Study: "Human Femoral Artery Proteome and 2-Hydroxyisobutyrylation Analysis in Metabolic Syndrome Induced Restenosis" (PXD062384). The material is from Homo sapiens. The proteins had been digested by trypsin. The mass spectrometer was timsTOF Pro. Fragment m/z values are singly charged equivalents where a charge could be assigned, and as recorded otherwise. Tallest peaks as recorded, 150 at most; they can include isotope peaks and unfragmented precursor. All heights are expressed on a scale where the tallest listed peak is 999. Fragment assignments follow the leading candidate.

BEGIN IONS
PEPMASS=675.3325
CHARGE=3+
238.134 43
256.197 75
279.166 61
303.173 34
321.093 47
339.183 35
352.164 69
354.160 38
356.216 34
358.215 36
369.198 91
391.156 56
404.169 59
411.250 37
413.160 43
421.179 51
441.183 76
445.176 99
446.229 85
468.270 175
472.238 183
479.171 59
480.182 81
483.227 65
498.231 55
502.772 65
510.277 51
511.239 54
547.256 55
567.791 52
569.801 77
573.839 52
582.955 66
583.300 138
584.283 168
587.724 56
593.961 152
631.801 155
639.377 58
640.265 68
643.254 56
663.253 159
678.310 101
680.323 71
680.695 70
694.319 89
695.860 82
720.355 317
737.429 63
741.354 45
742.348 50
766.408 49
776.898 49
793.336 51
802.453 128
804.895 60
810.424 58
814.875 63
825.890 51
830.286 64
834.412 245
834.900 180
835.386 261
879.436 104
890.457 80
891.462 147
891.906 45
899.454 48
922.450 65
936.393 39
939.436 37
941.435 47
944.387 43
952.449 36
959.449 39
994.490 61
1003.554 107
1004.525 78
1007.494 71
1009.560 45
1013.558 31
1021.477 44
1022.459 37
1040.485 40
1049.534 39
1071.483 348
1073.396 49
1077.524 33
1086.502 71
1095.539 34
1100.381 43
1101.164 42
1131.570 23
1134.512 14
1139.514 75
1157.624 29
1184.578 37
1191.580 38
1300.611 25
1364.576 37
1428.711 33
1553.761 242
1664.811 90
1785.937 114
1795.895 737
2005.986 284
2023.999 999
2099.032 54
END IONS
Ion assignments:
y6-17^2+ 352.164
y3 369.198
y4 468.270
b4 472.238
b8^2+ 511.239
b9^2+ 567.791
y5 583.300
y6 720.355
y13^2+ 776.898
y14-17^2+ 825.890
y14^2+ 834.412
b7 835.386
y8 890.457
y9 1003.554
b8 1021.477
b10 1191.580
y15 1795.895
prec 2023.999
First choice: DLKDYEAWLGIHDVHGR 0.90
Modified residues: none
Molecular formula: C91H134N26O27
Calculated monoisotopic mass: 2022.9912 Da
Share of listed intensity explained: 37%
Protein match: Hepatocyte growth factor (HGF, P14210)
Taxon: Homo sapiens
Neutral mass: 2022.976 Da